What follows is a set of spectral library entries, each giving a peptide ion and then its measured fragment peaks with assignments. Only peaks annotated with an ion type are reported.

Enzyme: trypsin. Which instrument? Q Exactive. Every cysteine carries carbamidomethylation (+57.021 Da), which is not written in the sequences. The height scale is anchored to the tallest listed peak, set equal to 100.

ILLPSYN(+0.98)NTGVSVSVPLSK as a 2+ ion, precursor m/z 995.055
157.097[2] (int. GV)|183.150[4] (int. LP-28)|185.092[5] (int. PS)|199.181[29] (a2)|201.123[4] (int. LS)|211.144[5] (int. LP)|227.176[43] (b2)|234.145[21] (y2)
298.176[7] (int. LPS)|330.146[3] (int. PSY-18)|347.230[3] (y3)|348.156[3] (int. PSY)|426.272[4] (y4-18)|444.282[100] (y4)|463.183[17] (int. PSYN(+0.98))|543.350[5] (y5)
577.225[3] (int. PSYN(+0.98)N)|630.384[16] (y6)|678.274[4] (int. PSYN(+0.98)NT)|729.452[4] (y7)|816.487[20] (y8)|816.916[2] (y16-17^2+)|873.448[2] (y17-17^2+)|972.572[16] (y10)
1073.615[6] (y11)|1187.655[5] (y12)|1302.683[10] (y13)|1552.780[4] (y15)|1649.842[38] (y16)|1762.931[3] (y17)
Chance of being right: 0.95

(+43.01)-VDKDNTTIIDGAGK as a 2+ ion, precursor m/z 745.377
115.087[20] (a1)|129.103[100] (y1-18)|130.086[8] (y1-17)|143.082[12] (b1)|147.113[19] (y1)|187.108[7] (y2-17)|204.135[52] (y2)|244.129[29] (int. DK)
275.171[16] (y3)|286.139[4] (int. IDG)|332.193[88] (y4)|359.157[11] (int. DKD)|429.210[6] (y5-18)|447.220[71] (y5)|483.220[4] (b4-18)|484.204[6] (b4-17)
501.231[12] (b4)|542.294[7] (y6-18)|560.305[73] (y6)|608.317[9] (y12-17^2+)|673.390[34] (y7)|736.871[8] (parent-17^2+)|774.434[53] (y8)|799.355[8] (b7-18)
800.347[4] (b7-17)|875.486[36] (y9)|971.513[7] (y10-18)|989.527[44] (y10)|1086.541[9] (y11-18)|1087.533[16] (y11-17)|1104.554[83] (y11)|1232.652[38] (y12)
1330.660[14] (y13-17)|1347.669[39] (y13)
Chance of being right: 0.90